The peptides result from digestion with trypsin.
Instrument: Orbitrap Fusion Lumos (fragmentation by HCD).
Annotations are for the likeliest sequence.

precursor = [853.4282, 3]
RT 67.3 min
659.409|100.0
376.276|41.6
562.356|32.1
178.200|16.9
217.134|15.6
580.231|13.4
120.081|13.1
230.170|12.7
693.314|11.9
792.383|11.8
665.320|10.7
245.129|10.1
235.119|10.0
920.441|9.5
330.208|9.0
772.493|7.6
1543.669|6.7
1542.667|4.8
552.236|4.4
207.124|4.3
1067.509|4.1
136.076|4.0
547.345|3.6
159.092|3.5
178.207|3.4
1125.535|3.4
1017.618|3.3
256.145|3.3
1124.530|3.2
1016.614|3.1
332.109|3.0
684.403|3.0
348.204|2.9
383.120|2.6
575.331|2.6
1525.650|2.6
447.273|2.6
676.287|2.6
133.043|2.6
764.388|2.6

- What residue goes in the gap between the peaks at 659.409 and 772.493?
  The difference is 113.084, which corresponds to leucine or isoleucine (L/I), residue mass 113.084.

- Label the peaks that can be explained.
  120.081  imm(F)
133.043  imm(C(cam))
159.092  imm(W)
207.124  int. PH-CO
217.134  int. PF-CO
230.170  cleaved tag
235.119  int. PH
245.129  int. PF
330.208  y(3)^2
332.109  int. TDD
348.204  int. PHI
376.276  y(1)
447.273  int. PHIV
552.236  a(5)
562.356  y(2)
575.331  int. PHIVQ
580.231  b(5)
659.409  y(3)
665.320  a(6)
676.287  b(6)-NH3
693.314  b(6)
764.388  a(7)
772.493  y(4)
792.383  b(7)
920.441  b(8)
1016.614  y(6)
1017.618  y(6) 13C
1067.509  b(9)
1124.530  b(10)
1125.535  b(10) 13C
1525.650  b(14)-NH3
1542.667  b(14)
1543.669  b(14) 13C

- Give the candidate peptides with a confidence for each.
  ANC(cam)PHIVQFGSTDDPFLPWK(tmt)
Confidence: 99%

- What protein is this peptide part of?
  Serine hydrolase RBBP9 (Rbbp9, O88851), residues 125 to 144.

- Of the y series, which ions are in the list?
  y1, y2, y3, y4 and y6.

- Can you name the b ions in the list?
  b5, b6, b7, b8, b9, b10 and b14.